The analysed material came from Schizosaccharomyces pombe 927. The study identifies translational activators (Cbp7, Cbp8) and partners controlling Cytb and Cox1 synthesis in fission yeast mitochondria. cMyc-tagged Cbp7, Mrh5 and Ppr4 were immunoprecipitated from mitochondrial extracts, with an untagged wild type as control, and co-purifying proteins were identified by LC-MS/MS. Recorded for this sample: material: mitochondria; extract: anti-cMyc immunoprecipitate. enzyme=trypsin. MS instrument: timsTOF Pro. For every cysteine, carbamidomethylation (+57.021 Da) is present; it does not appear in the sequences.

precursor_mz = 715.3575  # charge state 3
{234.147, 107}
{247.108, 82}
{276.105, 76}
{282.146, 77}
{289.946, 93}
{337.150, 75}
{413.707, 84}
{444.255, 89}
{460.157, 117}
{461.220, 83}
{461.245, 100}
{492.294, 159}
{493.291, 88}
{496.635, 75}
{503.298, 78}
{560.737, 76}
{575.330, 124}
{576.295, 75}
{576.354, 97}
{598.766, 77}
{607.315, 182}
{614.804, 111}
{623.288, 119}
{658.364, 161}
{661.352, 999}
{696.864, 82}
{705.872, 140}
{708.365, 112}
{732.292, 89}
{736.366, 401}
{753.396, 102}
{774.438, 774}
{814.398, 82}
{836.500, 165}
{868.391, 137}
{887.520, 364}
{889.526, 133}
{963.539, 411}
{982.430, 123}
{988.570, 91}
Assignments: 661.352 y6, 774.438 y7, 887.520 y8, 988.570 y9, 492.294 b5, 607.315 b6, 736.366 b7, 982.430 b9, 708.365 a7
Candidates:
* HIALGDEMDSSTLISLANEK	0.90
Modifications: none | Elemental formula: C90H150N24O34S | Backbone bonds with an ion: 8 of 19 | Residues whose order the peaks leave open: H1-G5, M8-D9, S15-K20